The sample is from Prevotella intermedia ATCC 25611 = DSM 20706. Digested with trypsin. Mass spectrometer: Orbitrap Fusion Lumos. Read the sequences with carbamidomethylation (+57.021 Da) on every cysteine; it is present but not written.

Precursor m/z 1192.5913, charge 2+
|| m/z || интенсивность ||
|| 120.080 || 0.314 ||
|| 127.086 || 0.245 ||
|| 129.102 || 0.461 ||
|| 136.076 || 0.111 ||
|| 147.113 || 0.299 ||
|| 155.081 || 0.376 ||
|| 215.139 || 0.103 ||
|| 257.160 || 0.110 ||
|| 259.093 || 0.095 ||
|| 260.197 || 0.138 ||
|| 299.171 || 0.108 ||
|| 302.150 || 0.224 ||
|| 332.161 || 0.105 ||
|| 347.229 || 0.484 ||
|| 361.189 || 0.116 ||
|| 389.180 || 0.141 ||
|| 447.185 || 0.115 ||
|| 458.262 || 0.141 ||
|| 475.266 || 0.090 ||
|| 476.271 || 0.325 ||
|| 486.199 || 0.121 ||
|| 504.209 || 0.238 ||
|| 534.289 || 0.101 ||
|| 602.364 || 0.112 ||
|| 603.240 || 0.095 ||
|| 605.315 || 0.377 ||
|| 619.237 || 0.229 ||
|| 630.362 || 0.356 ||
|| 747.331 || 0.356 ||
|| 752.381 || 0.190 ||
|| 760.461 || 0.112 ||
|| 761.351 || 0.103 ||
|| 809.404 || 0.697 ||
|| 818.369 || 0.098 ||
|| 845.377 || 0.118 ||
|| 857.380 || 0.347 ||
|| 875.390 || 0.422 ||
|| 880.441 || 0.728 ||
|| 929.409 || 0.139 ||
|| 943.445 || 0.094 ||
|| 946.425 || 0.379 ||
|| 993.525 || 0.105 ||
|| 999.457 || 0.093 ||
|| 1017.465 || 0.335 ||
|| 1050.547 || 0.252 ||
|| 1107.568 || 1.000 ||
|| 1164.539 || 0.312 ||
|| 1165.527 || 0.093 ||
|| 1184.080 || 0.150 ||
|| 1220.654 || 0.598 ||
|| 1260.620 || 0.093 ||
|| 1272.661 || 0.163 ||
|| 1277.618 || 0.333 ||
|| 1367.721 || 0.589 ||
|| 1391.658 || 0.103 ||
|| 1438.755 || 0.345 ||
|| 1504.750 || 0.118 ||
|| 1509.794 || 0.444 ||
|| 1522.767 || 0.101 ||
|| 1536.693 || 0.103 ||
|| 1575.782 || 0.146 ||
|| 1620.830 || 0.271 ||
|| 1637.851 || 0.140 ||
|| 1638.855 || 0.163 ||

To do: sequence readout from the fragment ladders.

The neutral mass is 2383.168 Da for the 2+ precursor at m/z 1192.5913.

Reading the y ions from the C-terminus, with water plus a proton (19.018) as the start:
y1 147.113: +128.095 = K
y2 260.197: +113.084 = L/I
y3 347.229: +87.032 = S
y4 476.271: +129.042 = E
y5 605.315: +129.044 = E
y6 752.381: +147.066 = F
y7 809.404: +57.023 = G
y8 880.441: +71.037 = A
y9 993.525: +113.084 = L/I
y10 1050.547: +57.022 = G
y11 1107.568: +57.021 = G
y12 1220.654: +113.086 = L/I
y13 1367.721: +147.067 = F
y14 1438.755: +71.034 = A
y15 1509.794: +71.039 = A
y16 1637.851: +128.057 = Q
MH+ - last y ion: 746.32 = an unassigned stretch

The b ladder begins at 1.007 (a proton) and is read from the N-terminus:
b2 155.081: +154.074 = possibly G + P
b3 302.150: +147.069 = F
b4 389.180: +87.030 = S
b5 504.209: +115.029 = D
b6 619.237: +115.028 = D
b7 747.331: +128.094 = K
b8 875.390: +128.059 = Q
b9 946.425: +71.035 = A
b10 1017.465: +71.040 = A
b11 1164.539: +147.074 = F
b12 1277.618: +113.079 = L/I
b ion 1391.658: +114.040 = maybe N, or G + G
b ion 1504.750: +113.092 = L/I
b ion 1575.782: +71.032 = A

Putting the steps together: <gap 154.074>FSDDKQAAFLGGLAGFEESLK. This is not a full sequence. Each L may be isoleucine.

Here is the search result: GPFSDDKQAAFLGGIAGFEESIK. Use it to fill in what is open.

154.074 Da is GP, whose residues add up to 154.074.
Its calculated mass is 2383.170 Da, and the precursor gives 2383.168.

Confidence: high
Peak labels: 120.080 imm. F, 127.086 a2, 129.102 y1-H2O, 147.113 y1, 155.081 b2, 257.160 int. KQ, 259.093 int. EE, 260.197 y2, 299.171 int. GGIA, 302.150 b3, 332.161 int. PFS, 347.229 y3, 361.189 a4, 389.180 b4, 447.185 int. PFSD, 458.262 y4-H2O, 476.271 y4, 486.199 b5-H2O, 504.209 b5, 605.315 y5, 619.237 b6, 747.331 b7, 752.381 y6, 809.404 y7, 857.380 b8-H2O, 875.390 b8, 880.441 y8, 929.409 b9-NH3, 946.425 b9, 993.525 y9, 999.457 b10-H2O, 1017.465 b10, 1050.547 y10, 1107.568 y11, 1164.539 b11, 1184.080 precursor-NH3++, 1220.654 y12, 1277.618 b12, 1367.721 y13, 1391.658 b14, 1438.755 y14, 1504.750 b15, 1509.794 y15, 1575.782 b16, 1620.830 y16-NH3, 1637.851 y16, 1638.855 y16 M+1